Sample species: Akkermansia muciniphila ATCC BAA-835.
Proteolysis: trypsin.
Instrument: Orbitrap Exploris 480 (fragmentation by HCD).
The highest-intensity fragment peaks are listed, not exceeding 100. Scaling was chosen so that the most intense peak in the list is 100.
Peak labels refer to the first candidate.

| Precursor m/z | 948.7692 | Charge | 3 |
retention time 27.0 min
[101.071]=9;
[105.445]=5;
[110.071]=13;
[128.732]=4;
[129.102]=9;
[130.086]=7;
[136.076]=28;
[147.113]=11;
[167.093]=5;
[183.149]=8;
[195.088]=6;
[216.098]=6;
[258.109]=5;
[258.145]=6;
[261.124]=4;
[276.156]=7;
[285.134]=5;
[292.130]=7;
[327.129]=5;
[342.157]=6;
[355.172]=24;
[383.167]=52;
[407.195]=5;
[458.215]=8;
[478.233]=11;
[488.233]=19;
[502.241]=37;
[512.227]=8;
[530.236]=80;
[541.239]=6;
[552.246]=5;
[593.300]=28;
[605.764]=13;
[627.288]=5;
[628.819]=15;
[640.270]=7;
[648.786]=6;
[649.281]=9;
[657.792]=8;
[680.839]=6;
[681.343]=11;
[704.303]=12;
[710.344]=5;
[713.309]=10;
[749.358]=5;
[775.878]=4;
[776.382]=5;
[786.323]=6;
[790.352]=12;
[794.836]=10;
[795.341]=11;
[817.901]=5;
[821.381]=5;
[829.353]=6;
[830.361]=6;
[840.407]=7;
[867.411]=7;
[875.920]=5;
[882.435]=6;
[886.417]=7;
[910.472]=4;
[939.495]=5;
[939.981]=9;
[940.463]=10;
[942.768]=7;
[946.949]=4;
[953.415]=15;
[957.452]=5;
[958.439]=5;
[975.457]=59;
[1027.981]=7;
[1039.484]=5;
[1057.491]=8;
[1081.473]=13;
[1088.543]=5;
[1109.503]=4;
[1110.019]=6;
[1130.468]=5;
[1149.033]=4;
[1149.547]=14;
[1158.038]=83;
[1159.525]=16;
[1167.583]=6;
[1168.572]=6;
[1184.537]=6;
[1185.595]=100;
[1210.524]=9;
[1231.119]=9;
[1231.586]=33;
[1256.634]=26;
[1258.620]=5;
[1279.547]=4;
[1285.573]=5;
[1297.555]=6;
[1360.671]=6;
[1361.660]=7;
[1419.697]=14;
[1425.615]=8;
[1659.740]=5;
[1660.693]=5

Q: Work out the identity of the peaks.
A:
- 101.071: immonium Q
- 110.071: immonium H
- 129.102: y1-18
- 130.086: y1-17
- 136.076: immonium Y
- 147.113: y1
- 167.093: internal GH-28
- 195.088: internal GH
- 216.098: internal SQ
- 258.109: internal QE
- 258.145: y2-18
- 261.124: internal PY
- 276.156: y2
- 285.134: internal HF
- 292.130: internal YQ
- 342.157: internal GHF
- 355.172: a4
- 383.167: b4
- 407.195: y3
- 478.233: y4
- 488.233: y8^2
- 502.241: a5
- 512.227: b5-18
- 530.236: b5
- 541.239: b9^2
- 552.246: internal PYYQ
- 593.300: y10^2
- 605.764: b10^2
- 627.288: b6
- 628.819: y11^2
- 640.270: b11-18^2
- 649.281: b11^2
- 704.303: b12-18^2
- 710.344: y12^2
- 713.309: b12^2
- 749.358: y6
- 786.323: b13-17^2
- 790.352: b7
- 794.836: b13^2
- 795.341: b13^2+i
- 817.901: y14^2
- 830.361: b14^2
- 942.768: parent-18^3
- 953.415: b8
- 957.452: y8-18
- 958.439: y8-17
- 975.457: y8
- 1027.981: y17^2
- 1081.473: b9
- 1088.543: y9
- 1109.503: y18^2
- 1149.033: y19-18^2
- 1158.038: y19^2
- 1167.583: y10-18
- 1168.572: y10-17
- 1185.595: y10
- 1210.524: b10
- 1231.586: y20^2
- 1256.634: y11
- 1279.547: b11-18
- 1297.555: b11
- 1419.697: y12
- 1425.615: b12

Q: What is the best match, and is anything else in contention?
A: TSGHFPYYQESQYAPIPERDAMEK (prob. 0.99)

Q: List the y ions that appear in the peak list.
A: y1, y2, y3, y4, y6, y8, y9, y10, y11, y12, y14, y17, y18, y19 and y20.

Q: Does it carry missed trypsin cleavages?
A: 1, on the C-terminal side of R19.

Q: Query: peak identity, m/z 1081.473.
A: m/z 1081.473 corresponds to b9, i.e. the first 9 residues (TSGHFPYYQ), charge 1+.